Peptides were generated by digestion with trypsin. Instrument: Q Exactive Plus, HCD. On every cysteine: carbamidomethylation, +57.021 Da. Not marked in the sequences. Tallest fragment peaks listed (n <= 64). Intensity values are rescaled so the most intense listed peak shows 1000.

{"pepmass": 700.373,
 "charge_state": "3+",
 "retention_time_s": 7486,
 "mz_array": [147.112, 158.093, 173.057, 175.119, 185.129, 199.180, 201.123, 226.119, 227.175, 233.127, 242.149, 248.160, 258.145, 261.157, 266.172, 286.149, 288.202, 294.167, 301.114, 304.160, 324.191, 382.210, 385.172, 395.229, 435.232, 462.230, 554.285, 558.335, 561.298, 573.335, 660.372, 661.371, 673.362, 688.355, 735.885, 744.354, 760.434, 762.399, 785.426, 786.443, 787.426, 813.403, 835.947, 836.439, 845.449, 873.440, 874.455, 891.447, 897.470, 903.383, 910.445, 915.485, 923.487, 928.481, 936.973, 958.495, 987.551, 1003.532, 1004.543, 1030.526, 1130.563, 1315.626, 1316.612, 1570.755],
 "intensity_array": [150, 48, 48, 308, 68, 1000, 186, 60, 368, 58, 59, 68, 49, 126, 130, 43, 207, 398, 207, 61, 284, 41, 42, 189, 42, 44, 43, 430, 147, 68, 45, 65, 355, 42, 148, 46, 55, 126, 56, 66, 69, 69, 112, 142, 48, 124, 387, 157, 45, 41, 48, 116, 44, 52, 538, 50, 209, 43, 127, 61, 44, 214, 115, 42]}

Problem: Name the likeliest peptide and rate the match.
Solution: LISDTVGQRVDEIDAAIQR
Assignment confidence: 99%
Runners-up: -

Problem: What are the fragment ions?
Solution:
a2 199.180
y17++ 936.973
y5 558.335
b2 227.175
y6 673.362
y1 175.119
int(IS) 201.123
y13++ 735.885
y8 915.485
y15++ 835.947
int(AI) 185.129
y7 786.443
y9 1030.526
int(IQ) 242.149
y14++ 785.426
int(TVG) 258.145
y1-NH3 158.093
y8-H2O 897.470
y2-NH3 286.149

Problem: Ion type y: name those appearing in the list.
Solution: y1, y5, y6, y7, y8, y9, y13, y14, y15 and y17.

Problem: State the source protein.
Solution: Microtubule-actin cross-linking factor 1, isoforms 6/7 (Macf1, Q69ZZ9), residues 1576 to 1594.

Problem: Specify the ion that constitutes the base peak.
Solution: Ion a2 is the peak at m/z 199.180: the first 2 residues (LI), charge 1+, minus CO.

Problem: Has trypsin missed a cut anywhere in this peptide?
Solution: Yes, 1; the enzyme did not cut after R9.